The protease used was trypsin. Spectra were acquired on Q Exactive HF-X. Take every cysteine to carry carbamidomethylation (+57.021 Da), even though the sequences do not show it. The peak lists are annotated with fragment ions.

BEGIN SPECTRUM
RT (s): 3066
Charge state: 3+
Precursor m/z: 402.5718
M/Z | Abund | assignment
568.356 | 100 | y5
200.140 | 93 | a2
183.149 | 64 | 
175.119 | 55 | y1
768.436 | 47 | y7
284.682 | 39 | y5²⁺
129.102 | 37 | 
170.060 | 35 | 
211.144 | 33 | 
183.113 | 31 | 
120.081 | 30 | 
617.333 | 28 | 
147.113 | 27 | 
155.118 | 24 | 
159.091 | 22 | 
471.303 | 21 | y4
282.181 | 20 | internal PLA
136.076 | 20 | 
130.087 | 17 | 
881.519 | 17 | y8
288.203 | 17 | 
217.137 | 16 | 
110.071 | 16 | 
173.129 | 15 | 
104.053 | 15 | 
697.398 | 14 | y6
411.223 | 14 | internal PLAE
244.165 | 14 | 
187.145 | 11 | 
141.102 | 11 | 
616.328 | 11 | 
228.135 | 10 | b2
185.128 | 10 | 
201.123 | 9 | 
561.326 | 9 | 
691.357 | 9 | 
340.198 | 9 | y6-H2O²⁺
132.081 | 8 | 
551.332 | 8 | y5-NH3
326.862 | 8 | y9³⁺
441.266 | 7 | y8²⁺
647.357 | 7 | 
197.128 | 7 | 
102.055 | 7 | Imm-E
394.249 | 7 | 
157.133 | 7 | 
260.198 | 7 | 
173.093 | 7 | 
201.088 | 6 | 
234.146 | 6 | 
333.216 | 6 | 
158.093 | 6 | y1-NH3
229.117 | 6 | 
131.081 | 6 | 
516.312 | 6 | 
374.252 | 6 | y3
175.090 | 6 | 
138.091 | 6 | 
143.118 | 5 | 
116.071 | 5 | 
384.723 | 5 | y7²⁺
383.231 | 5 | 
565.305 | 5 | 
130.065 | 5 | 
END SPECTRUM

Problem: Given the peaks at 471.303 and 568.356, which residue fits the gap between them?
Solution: The separation is 97.053, consistent with proline (P) at residue mass 97.053.

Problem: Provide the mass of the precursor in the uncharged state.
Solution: First m/z − 1.00728, then × 3: 1204.694 Da.

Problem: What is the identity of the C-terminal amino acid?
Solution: R, that is, arginine.

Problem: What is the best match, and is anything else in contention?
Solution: NLPLAEPPAKR (confidence 0.99)